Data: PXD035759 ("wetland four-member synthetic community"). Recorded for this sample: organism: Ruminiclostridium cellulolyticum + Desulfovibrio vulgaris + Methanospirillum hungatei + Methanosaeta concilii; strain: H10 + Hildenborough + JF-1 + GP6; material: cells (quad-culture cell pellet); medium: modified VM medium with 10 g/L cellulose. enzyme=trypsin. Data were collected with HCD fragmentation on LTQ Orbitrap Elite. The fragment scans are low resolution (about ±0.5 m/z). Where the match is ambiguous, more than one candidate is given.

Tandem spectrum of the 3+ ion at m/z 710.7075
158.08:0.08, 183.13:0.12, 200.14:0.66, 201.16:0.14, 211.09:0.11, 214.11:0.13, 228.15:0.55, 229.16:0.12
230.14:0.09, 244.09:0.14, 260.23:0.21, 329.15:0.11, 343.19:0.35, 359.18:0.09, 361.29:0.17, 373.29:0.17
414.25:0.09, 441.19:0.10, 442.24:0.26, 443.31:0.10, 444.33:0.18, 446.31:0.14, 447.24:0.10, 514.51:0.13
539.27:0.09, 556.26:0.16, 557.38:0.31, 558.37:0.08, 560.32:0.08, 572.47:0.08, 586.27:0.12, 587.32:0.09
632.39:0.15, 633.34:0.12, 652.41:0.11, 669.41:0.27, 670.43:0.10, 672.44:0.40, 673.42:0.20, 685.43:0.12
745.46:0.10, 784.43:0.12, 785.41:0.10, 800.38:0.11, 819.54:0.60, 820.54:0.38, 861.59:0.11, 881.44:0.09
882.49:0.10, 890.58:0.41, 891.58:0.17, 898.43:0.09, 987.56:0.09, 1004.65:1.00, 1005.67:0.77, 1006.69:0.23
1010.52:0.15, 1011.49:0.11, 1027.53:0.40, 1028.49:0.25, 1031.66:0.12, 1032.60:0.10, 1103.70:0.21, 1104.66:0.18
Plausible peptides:
1. NLDVNLDNEVNAFDLAILK [99%]
PTMs: none
Theoretical neutral mass: 2129.1004 Da
Mass error: +0.1 ppm
Share of listed intensity explained: 72%
Bonds covered: 16 of 18
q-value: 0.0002
Protein match: Endoglucanase A (celCCA, P17901)
Protein positions: 444-462
Protein's organism: Ruminiclostridium cellulolyticum
Neutral mass: 2129.101 Da
Stretches of unproven order: N1-L2, L18-K19
Peak assignments:
158.08:0.08 <?>, 183.13:0.12 <?>, 200.14:0.66 <a(2)>, 201.16:0.14 <?>, 211.09:0.11 <b(2)-NH3>, 214.11:0.13 <?>, 228.15:0.55 <b(2)>, 229.16:0.12 <?>
230.14:0.09 <?>, 244.09:0.14 <?>, 260.23:0.21 <y(2)>, 329.15:0.11 <?>, 343.19:0.35 <b(3)>, 359.18:0.09 <?>, 361.29:0.17 <?>, 373.29:0.17 <y(3)>
414.25:0.09 <a(4)>, 441.19:0.10 <?>, 442.24:0.26 <b(4)>, 443.31:0.10 <b(4) isotope>, 444.33:0.18 <y(4)>, 446.31:0.14 <?>, 447.24:0.10 <?>, 514.51:0.13 <b(9)(2+)>
539.27:0.09 <b(5)-NH3>, 556.26:0.16 <b(5)>, 557.38:0.31 <y(5)>, 558.37:0.08 <y(5) isotope>, 560.32:0.08 <?>, 572.47:0.08 <?>, 586.27:0.12 <?>, 587.32:0.09 <?>
632.39:0.15 <?>, 633.34:0.12 <?>, 652.41:0.11 <?>, 669.41:0.27 <b(6)>, 670.43:0.10 <b(6) isotope>, 672.44:0.40 <y(6)>, 673.42:0.20 <y(6) isotope>, 685.43:0.12 <?>
745.46:0.10 <?>, 784.43:0.12 <b(7)>, 785.41:0.10 <?>, 800.38:0.11 <?>, 819.54:0.60 <y(7)>, 820.54:0.38 <y(7) isotope>, 861.59:0.11 <?>, 881.44:0.09 <b(8)-NH3>
882.49:0.10 <?>, 890.58:0.41 <y(8)>, 891.58:0.17 <y(8) isotope>, 898.43:0.09 <b(8)>, 987.56:0.09 <y(9)-NH3>, 1004.65:1.00 <y(9)>, 1005.67:0.77 <y(9) isotope>, 1006.69:0.23 <?>
1010.52:0.15 <?>, 1011.49:0.11 <?>, 1027.53:0.40 <b(9)>, 1028.49:0.25 <b(9) isotope>, 1031.66:0.12 <?>, 1032.60:0.10 <?>, 1103.70:0.21 <y(10)>, 1104.66:0.18 <y(10) isotope>